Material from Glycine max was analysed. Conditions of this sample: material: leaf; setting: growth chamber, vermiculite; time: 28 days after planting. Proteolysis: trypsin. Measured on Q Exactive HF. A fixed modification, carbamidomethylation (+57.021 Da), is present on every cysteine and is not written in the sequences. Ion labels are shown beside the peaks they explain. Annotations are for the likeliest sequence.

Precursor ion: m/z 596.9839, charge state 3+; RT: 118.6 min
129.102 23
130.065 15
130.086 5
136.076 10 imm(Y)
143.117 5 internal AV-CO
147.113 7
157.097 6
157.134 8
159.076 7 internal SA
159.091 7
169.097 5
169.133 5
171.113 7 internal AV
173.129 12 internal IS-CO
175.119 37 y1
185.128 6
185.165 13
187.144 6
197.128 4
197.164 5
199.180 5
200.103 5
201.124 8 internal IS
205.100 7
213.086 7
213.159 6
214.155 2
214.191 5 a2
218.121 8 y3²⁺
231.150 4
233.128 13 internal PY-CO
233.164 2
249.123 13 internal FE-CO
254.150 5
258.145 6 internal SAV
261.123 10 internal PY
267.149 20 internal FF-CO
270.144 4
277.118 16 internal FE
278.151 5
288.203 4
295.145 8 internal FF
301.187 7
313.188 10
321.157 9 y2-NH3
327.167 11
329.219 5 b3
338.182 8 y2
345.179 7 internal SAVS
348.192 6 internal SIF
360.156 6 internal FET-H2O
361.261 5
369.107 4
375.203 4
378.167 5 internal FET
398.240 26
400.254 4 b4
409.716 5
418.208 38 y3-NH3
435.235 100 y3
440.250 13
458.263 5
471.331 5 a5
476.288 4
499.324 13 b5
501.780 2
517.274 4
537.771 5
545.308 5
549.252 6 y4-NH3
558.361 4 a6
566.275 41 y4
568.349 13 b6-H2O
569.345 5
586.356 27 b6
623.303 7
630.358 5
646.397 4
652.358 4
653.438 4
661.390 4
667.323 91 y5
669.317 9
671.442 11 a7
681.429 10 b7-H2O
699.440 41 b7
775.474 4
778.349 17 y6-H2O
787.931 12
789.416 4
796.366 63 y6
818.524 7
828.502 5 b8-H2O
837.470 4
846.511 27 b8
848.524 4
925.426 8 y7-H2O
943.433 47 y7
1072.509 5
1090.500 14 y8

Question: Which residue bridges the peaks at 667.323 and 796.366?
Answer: It works out to 129.043, which fits glutamate (E) (residue mass 129.043).

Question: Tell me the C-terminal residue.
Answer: Arginine (R)

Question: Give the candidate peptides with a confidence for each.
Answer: KISAVSIFFETMPYR [99%]

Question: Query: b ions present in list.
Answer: b3, b4, b5, b6, b7 and b8.

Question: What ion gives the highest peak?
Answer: The peak at m/z 435.235 is y3: the last 3 residues (PYR), charge 1+.